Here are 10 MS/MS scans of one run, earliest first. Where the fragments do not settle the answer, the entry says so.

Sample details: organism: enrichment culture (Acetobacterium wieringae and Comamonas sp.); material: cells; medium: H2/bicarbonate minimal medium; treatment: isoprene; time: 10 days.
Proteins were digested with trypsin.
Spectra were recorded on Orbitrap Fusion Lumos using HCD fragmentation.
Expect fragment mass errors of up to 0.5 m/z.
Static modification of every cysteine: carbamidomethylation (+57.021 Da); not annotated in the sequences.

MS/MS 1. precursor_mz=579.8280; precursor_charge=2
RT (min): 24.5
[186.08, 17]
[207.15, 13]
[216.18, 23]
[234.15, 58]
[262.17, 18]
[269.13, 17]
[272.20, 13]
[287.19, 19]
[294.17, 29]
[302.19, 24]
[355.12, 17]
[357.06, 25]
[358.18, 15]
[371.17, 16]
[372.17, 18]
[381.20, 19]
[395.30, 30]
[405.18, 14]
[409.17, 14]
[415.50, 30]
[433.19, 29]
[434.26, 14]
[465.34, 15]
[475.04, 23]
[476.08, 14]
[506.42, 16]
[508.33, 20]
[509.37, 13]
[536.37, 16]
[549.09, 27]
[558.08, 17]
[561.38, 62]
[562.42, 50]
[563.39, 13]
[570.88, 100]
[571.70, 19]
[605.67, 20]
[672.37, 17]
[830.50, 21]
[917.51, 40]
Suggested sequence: none found

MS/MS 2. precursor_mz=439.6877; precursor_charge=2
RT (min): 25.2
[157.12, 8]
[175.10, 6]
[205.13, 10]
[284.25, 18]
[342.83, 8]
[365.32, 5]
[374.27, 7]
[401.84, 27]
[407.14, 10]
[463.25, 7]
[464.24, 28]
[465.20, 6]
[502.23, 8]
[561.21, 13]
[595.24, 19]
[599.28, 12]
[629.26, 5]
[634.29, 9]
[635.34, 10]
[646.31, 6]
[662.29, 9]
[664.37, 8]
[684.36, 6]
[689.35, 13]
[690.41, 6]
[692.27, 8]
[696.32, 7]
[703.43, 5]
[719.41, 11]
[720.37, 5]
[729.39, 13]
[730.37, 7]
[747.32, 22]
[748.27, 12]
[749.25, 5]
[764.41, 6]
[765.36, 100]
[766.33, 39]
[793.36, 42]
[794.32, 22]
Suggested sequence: not identified

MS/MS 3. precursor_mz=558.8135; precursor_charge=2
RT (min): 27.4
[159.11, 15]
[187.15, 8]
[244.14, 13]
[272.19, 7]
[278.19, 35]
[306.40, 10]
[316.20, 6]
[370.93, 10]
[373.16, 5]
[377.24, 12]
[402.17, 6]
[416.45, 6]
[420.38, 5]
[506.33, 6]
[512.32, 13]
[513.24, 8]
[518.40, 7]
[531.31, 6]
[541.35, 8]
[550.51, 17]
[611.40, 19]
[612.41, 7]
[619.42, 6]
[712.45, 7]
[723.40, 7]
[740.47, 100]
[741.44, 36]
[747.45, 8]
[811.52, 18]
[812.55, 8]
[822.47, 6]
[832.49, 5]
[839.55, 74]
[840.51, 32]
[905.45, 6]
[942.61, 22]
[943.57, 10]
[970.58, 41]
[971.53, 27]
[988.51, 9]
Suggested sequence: RQNLVEVMK
Confidence: 95%
Fragment ions: 740.47 = b6, 839.55 = b7, 970.58 = b8, 741.44 = b6 iso1, 278.19 = y2, 840.51 = b7 iso1, 971.53 = b8 iso1, 942.61 = y8-H2O or a8, 611.40 = b5, 811.52 = a7, 512.32 = b4, 377.24 = y3, 370.93 = b6++, 306.40 = b5++, 712.45 = a6, 723.40 = b6-NH3, 612.41 = b5 iso1, 506.33 = y4, 822.47 = b7-NH3, 832.49 = y7, 420.38 = b7++

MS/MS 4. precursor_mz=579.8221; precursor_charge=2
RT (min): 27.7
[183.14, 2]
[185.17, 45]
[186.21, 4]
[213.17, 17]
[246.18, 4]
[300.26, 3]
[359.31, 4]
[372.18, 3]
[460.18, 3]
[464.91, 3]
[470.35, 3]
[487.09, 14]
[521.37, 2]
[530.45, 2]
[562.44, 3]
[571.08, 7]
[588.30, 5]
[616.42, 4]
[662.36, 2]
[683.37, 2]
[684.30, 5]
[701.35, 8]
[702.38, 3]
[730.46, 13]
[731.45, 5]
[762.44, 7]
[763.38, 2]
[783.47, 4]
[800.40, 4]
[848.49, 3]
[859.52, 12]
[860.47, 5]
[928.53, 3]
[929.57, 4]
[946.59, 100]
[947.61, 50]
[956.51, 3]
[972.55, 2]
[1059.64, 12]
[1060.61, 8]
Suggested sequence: VLSENEQLVK
Confidence: 99%
Fragment ions: 946.59 = y8, 947.61 = y8 iso1, 185.17 = a2, 213.17 = b2, 730.46 = y6, 1059.64 = y9, 859.52 = y7, 1060.61 = y9 iso1, 731.45 = y6 iso1, 860.47 = y7 iso1, 359.31 = y3, 616.42 = y5, 800.40 = b7, 246.18 = y2, 929.57 = y8-NH3, 783.47 = b7-NH3, 928.53 = y8-H2O, 470.35 = y4-NH3, 300.26 = b3, 530.45 = y9++

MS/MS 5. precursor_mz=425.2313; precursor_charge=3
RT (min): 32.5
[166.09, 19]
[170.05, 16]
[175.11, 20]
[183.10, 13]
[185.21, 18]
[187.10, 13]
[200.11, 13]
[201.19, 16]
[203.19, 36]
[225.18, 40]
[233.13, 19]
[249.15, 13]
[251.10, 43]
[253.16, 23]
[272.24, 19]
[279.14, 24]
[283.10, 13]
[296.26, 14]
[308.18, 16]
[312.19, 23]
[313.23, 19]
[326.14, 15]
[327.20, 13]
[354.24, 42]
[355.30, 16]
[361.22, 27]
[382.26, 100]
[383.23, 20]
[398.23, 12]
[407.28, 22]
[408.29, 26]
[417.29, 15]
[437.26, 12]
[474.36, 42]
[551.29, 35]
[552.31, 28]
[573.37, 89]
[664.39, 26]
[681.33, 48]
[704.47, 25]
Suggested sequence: none found

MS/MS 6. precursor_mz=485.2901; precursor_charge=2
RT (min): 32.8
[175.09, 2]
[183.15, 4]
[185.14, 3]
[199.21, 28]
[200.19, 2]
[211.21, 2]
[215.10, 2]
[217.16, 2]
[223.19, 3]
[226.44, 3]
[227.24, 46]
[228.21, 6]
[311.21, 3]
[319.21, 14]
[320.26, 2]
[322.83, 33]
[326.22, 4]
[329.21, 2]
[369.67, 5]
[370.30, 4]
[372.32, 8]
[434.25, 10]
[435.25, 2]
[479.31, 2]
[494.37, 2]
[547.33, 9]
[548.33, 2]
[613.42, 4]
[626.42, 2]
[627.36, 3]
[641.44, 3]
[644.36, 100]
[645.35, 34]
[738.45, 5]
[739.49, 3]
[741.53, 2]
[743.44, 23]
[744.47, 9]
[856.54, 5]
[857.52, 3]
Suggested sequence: LLVPIDGSR
Confidence: 98%
Fragment ions: 644.36 = y6, 227.24 = b2, 645.35 = y6 iso1, 322.83 = y6++, 199.21 = a2, 743.44 = y7, 319.21 = y3, 434.25 = y4, 744.47 = y7 iso1, 547.33 = y5, 372.32 = y7++, 856.54 = y8, 326.22 = b3, 627.36 = y6-NH3, 857.52 = y8 iso1, 626.42 = y6-H2O, 435.25 = y4 iso1, 548.33 = y5 iso1, 175.09 = y1

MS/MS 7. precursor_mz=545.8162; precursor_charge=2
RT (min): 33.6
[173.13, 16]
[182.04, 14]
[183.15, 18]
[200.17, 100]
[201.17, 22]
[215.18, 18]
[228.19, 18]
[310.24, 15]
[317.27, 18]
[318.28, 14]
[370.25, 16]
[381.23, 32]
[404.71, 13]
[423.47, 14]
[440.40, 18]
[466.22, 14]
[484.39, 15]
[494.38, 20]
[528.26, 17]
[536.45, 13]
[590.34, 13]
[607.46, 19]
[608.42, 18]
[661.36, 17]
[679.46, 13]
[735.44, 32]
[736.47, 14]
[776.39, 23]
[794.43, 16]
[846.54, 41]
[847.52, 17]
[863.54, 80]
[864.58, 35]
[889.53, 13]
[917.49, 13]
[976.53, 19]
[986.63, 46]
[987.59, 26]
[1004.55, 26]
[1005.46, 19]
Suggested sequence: NIQQLIAYK
Confidence: 98%
Fragment ions: 200.17 = a2, 863.54 = y7, 846.54 = y7-NH3, 864.58 = y7 iso1, 381.23 = y3, 735.44 = y6, 494.38 = y4, 976.53 = y8, 607.46 = y5, 228.19 = b2, 847.52 = y7-NH3 iso1, 310.24 = y2, 484.39 = b4, 466.22 = b4-H2O, 736.47 = y6 iso1

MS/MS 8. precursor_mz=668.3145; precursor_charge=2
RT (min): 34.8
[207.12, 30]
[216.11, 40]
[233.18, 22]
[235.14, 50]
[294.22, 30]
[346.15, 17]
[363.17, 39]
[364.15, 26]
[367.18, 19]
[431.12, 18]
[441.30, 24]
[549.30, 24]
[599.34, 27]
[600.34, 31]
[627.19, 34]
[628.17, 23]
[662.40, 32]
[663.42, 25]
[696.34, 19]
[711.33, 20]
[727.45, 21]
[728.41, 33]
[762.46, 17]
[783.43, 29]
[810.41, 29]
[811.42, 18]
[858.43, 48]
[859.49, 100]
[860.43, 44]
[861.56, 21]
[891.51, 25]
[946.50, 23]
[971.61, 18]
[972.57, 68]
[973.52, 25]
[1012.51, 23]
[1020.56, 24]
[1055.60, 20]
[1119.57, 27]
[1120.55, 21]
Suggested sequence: no reliable match

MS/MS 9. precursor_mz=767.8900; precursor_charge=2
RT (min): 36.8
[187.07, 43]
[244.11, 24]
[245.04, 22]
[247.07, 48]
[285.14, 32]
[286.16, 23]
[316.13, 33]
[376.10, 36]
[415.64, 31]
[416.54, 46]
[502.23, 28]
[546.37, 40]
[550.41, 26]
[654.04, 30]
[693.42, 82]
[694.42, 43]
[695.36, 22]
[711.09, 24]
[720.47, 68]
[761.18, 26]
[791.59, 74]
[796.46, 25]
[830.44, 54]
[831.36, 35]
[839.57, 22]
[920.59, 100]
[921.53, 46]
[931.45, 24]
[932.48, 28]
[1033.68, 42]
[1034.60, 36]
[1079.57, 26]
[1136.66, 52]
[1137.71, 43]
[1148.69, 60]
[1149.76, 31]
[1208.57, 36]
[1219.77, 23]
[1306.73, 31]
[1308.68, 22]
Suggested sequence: GEEADIEAGIVYLR
Confidence: 99%
Fragment ions: 920.59 = y8, 791.59 = y7, 720.47 = y6, 1148.69 = y10, 921.53 = y8 iso1, 187.07 = b2, 1033.68 = y9, 316.13 = b3, 1149.76 = y10 iso1, 502.23 = b5, 550.41 = y4, 1219.77 = y11

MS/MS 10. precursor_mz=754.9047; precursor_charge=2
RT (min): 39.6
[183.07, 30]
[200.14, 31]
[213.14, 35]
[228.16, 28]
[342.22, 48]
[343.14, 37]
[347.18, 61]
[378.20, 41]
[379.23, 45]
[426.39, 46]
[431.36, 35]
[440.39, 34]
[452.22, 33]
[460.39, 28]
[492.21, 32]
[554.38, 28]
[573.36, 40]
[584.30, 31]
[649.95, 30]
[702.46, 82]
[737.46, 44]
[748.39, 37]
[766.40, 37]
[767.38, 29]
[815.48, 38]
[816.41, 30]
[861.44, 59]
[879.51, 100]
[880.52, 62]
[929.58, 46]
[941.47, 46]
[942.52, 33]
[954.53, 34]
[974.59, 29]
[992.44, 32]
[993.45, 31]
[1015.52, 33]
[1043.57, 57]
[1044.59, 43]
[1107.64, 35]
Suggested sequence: not identified